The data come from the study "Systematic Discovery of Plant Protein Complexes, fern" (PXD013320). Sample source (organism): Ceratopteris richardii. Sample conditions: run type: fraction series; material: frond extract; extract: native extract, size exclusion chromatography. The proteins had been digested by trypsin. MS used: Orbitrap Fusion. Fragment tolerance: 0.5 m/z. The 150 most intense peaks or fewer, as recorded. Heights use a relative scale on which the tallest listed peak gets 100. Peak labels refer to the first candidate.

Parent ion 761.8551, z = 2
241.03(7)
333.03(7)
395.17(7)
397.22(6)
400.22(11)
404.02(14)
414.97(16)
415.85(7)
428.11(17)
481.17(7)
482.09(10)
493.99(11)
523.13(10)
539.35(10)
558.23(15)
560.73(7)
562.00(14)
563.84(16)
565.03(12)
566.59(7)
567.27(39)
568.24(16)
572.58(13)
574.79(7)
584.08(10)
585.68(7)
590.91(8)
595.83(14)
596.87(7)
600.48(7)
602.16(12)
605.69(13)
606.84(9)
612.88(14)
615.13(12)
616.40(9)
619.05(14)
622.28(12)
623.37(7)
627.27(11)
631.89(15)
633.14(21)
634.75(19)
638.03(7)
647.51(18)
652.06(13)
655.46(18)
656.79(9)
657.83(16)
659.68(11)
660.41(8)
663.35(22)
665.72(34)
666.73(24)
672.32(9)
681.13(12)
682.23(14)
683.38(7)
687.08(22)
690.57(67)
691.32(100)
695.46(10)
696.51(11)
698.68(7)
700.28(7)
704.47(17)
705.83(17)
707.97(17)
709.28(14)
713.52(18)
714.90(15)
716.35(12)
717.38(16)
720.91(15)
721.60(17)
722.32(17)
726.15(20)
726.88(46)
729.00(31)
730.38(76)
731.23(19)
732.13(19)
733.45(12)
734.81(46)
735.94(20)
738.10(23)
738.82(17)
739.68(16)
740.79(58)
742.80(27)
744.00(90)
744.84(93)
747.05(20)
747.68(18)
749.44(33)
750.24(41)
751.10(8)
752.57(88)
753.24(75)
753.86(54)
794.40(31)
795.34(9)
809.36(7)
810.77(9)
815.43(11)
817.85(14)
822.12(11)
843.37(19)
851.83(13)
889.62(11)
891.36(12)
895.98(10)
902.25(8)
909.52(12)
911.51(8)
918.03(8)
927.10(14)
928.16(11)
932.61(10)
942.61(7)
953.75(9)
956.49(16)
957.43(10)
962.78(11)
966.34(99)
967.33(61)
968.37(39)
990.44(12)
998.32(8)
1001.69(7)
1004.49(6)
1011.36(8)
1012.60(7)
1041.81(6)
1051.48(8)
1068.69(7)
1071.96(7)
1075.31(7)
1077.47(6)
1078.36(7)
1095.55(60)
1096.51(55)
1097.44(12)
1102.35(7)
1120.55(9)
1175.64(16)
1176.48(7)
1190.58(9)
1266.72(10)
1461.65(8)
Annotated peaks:
333.03 → y3 +GEK
404.02 → y4 +A
567.27 → y5 +Y
794.40 → y7 +NI
909.52 → y8 +D
966.34 → y9 +G
1095.55 → y10 +E
428.11 → b5
843.37 → b9
956.49 → b10 +I
663.35 → y6-17
1077.47 → y10-18
1078.36 → y10-17
241.03 → b3-17
1102.35 → b11-17
400.22 → a5
539.35 → b6-18 or y10-18^2
1190.58 → b12 or y11-18
752.57 → precursor-18^2
568.24 → y5 isotope
795.34 → y7 isotope
957.43 → b10 isotope
967.33 → y9 isotope
Proposed peptide: AAN[Deamidated]GLEGDNIYAGEK
ID confidence: 90%
Mods: deamidation on N3 | Mass error: +0.6 ppm | Matched intensity: 20% | Neutral mass: 1521.696 Da | Order taken from the database: A1-L5, G13-K15